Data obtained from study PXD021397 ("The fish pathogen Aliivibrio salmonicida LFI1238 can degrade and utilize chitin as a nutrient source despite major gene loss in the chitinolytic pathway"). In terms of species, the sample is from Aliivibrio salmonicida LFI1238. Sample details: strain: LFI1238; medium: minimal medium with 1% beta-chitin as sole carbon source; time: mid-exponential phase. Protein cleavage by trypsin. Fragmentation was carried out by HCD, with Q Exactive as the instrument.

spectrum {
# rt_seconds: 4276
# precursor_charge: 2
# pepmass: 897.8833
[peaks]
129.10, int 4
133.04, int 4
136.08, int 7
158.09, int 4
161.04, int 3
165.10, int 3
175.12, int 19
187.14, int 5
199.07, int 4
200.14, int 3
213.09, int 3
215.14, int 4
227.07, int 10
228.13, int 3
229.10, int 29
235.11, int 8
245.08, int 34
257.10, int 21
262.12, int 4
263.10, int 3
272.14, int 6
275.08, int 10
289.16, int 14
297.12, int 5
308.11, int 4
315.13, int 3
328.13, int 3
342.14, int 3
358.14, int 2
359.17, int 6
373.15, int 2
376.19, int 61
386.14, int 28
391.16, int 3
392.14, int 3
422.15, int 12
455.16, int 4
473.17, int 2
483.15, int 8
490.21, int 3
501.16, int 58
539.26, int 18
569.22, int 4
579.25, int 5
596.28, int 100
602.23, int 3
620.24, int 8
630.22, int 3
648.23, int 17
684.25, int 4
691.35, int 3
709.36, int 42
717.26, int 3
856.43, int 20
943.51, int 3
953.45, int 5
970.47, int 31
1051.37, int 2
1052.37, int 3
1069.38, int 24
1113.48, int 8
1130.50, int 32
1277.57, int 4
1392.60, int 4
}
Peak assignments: y1 +R (175.12); y2 +N (289.16); y3 +S (376.19); y4 +Y (539.26); y5 +G (596.28); y6 +L (709.36); y7 +F (856.43); y8 +N (970.47); y9 +C[+57.0215] (1130.50); y10 +F (1277.57); y11 +D (1392.60); y1-17 (158.09); y2-17 (272.14); y3-17 (359.17); y5-17 (579.25); y6-18 (691.35); y8-17 (953.45); y9-17 (1113.48); b8-17 (1069.38); a1 (133.04); int ED-18 (227.07); int DF-28 (235.11); int ED (245.08); int NF (262.12); int DF (263.10); int C[+57.0215]N (275.08); int FC[+57.0215] (308.11); int EDF (392.14); int FC[+57.0215]N (422.15); int FC[+57.0215]NF (569.22); immonium Y (136.08)
Match: C[+57.0215]IEDFC[+57.0215]NFLGYSNR 99%
Modifications: carbamidomethylation on C1 and carbamidomethylation on C6
Elemental formula: C77H111N21O25S2
Error: +1.1 ppm
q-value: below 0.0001
Species: Aliivibrio salmonicida